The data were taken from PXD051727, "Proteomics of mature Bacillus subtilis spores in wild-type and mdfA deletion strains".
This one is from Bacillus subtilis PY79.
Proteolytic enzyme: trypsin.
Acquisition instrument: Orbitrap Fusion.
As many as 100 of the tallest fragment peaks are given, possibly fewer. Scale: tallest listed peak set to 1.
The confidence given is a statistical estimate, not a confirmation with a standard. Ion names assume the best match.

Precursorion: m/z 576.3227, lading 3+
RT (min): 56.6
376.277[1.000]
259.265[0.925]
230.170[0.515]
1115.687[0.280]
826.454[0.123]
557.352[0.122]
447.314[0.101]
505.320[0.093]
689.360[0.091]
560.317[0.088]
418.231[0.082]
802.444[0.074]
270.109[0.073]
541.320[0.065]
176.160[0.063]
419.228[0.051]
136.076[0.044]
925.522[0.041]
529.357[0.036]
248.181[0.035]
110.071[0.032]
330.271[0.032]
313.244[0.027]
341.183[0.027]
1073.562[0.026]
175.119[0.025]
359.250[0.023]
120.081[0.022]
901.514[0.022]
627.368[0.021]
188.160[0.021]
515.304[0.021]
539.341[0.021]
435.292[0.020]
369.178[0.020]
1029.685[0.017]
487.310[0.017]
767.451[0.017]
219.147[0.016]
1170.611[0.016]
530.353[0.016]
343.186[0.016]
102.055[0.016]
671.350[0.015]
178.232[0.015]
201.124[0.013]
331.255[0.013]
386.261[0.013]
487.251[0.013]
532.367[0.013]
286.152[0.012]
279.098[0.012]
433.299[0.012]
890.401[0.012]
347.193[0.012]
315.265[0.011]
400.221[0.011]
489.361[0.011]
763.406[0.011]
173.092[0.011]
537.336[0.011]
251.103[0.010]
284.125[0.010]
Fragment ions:
175.119,y1 +R
560.317,y5
689.360,y6 +E
802.444,y7 +L
901.514,y8 +V
1073.562,y10 +GD
1170.611,y11 +P
557.352,b2 +(tmt)-VK(succ)
826.454,b5 +PGD
925.522,b6 +V
286.152,y2-17
671.350,y6-18
539.341,b2-18
529.357,a2
102.055,imm E
230.170,cleaved tag
Top hit: (tmt)-VK(succ)PGDVLEGTVQR
ID confidence: highly likely
Alternatives: -
Mods: a TMT 6/10/11-plex tag on the N-terminus and succinylation on K2
Formula: C72[13C]4H128N19[15N]O25
Theoretical neutral mass: 1725.9464 Da
Matched intensity: 27%
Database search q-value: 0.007
Taxon: Bacillus subtilis
Neutral mass: 1725.946 Da
Residues whose order the peaks leave open: V1-K2, G4-D5, G9-Q12